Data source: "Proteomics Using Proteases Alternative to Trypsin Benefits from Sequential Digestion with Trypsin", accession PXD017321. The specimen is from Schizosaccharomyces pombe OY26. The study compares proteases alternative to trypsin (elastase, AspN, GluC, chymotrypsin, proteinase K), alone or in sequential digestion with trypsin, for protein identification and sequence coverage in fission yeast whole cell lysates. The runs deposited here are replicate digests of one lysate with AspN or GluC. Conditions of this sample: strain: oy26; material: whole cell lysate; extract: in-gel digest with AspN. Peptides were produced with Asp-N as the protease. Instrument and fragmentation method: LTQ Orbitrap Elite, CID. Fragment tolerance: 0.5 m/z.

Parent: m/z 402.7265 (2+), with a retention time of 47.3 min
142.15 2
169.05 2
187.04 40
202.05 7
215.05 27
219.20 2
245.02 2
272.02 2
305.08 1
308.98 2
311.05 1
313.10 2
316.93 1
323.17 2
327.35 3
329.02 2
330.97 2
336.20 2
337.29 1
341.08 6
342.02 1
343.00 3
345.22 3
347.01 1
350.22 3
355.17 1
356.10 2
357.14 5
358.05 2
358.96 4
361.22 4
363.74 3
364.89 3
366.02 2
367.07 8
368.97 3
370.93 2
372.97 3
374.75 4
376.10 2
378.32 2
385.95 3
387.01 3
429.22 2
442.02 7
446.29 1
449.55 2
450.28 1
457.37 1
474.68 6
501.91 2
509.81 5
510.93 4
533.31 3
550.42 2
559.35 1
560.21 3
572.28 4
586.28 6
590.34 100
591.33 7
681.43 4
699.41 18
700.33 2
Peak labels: y2 +IS (219.20), y5 +SKV (533.31), y6 +G (590.34), y7++ +V (345.22), b2 +DV (215.05), b6 (586.28), b7 +I (699.41), y6-H2O (572.28), b4-H2O (341.08), b7-H2O (681.43), a2 (187.04), y6 13C (591.33), b7 13C (700.33)
Rank 1: DVGSKVIS
Posterior probability: 99%
Other candidates: none close
Backbone bonds with an ion: 5 of 7
Protein match: Small ribosomal subunit protein eS1A (rps101, Q09781)
Location: 237-244
Measured neutral mass: 803.438 Da